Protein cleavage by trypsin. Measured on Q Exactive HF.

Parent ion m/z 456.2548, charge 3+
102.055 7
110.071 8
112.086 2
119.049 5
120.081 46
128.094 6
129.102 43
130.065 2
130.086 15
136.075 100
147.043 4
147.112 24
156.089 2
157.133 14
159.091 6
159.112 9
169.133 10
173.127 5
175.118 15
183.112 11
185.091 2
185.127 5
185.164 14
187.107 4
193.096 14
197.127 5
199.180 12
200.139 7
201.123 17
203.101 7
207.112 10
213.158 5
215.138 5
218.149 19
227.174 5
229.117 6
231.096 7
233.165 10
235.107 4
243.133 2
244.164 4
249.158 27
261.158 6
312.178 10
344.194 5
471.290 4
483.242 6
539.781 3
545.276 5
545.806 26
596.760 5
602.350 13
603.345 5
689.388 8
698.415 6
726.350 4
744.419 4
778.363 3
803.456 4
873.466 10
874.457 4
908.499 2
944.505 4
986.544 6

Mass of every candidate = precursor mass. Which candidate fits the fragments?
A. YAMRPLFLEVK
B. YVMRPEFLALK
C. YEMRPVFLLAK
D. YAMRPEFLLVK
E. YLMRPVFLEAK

Option E. Looking at matched b and y ions, we get 3 for A, 2 for B, 3 for C, 3 for D and 5 for E.

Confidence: 0.99
Peak assignments:
136.075: immonium Y
120.081: immonium F
129.102: y1-H2O
249.158: a2
545.806: y9^2+
147.112: y1
218.149: y2
201.123: y2-NH3
130.086: y1-NH3
602.350: y10^2+
233.165: internal FL-CO
169.133: internal PV-CO
689.388: y6-NH3
102.055: immonium E
200.139: y2-H2O
261.158: internal FL
344.194: internal PVF
197.127: internal PV
215.138: internal LE-CO
803.456: y7
243.133: internal LE
112.086: immonium R-NH3